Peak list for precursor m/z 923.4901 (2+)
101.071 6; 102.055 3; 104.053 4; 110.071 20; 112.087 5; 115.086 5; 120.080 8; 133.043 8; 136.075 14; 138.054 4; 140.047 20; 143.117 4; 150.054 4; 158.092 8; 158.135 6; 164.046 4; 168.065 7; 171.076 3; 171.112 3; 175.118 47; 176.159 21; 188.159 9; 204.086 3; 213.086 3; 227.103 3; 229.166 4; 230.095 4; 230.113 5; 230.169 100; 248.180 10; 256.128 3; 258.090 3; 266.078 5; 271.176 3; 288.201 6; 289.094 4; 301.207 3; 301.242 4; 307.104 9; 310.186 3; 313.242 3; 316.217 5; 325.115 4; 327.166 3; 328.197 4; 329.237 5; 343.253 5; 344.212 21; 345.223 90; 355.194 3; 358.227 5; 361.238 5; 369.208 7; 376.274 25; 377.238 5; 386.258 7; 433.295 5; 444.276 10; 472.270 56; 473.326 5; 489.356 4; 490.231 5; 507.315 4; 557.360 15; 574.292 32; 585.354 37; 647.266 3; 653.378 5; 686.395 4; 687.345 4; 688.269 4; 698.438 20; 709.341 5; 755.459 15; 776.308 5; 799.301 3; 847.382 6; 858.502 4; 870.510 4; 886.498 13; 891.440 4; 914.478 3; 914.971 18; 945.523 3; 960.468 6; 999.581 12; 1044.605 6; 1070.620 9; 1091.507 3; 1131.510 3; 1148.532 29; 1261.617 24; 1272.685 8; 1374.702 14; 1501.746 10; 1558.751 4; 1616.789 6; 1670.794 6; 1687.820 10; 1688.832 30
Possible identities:
- [TMT6plex]-NQIIGMLASDNDGIR, firm
Elemental formula: C74[13C]4H133N22[15N]O26S | Calculated mass: 1844.9617 Da | Intensity explained: 62% | Backbone bonds with an ion: 12 of 14 | Protein: Symplekin/Pta1 N-terminal domain-containing protein (NEMVEDRAFT_v1g131016, A7STE5) | Position in protein: 131-145 | Taxon: Nematostella vectensis | Order not fixed by the main ion series: S9-D10, N11-D12
Peak annotations: intact tag at 230.169 | y3 at 345.223 | b2 at 472.270 | y1 at 175.118 | b3 at 585.354 | y5 at 574.292 | y11 at 1148.532 | y12 at 1261.617 | b1 at 344.212 | b4 at 698.438 | parent-17^2 at 914.971 | a3 at 557.360 | b5 at 755.459 | y13 at 1374.702 | b6 at 886.498 | b7 at 999.581 | a2 at 444.276 | b12 at 1501.746 | b8 at 1070.620 | b10 at 1272.685 | y1-17 at 158.092 | y2 at 288.201 | y9 at 960.468 | Q immonium at 101.071 | y8 at 847.382 | a1 at 316.217 | R-17 immonium at 112.087 | a6 at 858.502 | M immonium at 104.053 | internal IG-28 at 143.117 | y3-17 at 328.197 | parent-18^2 at 914.478 | y10 at 1091.507 | y11-17 at 1131.510 | y2-17 at 271.176 | internal IG at 171.112

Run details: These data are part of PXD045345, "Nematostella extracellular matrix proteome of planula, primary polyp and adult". Organism: Nematostella vectensis. Recorded for this sample: material: decellularized mesoglea (extracellular matrix). Proteins were subjected to digestion with trypsin. Tandem mass spectra were obtained on Q Exactive.